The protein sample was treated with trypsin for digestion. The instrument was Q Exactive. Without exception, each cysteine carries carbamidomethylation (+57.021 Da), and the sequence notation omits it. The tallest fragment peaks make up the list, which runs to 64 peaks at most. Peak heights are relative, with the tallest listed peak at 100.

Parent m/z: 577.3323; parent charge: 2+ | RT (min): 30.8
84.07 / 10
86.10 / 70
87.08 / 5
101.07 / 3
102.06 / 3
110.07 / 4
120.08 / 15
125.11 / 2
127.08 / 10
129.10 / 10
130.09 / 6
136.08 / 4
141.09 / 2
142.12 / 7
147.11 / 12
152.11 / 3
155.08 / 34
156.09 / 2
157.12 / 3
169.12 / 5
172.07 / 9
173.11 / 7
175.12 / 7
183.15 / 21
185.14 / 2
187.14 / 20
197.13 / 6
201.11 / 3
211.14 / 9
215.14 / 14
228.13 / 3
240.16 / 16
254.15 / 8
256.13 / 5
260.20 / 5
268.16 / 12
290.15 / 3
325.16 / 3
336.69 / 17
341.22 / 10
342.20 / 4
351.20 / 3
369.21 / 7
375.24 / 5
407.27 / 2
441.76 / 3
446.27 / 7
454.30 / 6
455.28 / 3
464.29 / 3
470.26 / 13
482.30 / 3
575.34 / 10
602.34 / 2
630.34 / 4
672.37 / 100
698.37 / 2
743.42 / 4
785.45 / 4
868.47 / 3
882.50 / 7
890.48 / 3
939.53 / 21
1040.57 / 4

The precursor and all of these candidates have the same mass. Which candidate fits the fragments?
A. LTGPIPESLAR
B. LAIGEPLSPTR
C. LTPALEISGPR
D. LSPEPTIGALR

LTGPIPESLAR, option A.

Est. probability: 0.99
Peaks accounted for:
672.37,y6
86.10,immonium L/I
155.08,internal GP
939.53,y9
183.15,internal PI-28
187.14,a2
336.69,y6(2+)
215.14,b2
470.26,y9(2+)
268.16,internal GPI
341.22,a4
211.14,internal PI
254.15,b3-18
175.12,y1
882.50,y8
446.27,y4
369.21,b4
454.30,a5
197.13,b2-18
256.13,internal TGP
785.45,y7
1040.57,y10
102.06,immonium E
482.30,b5
441.76,y8(2+)
464.29,b5-18
351.20,b4-18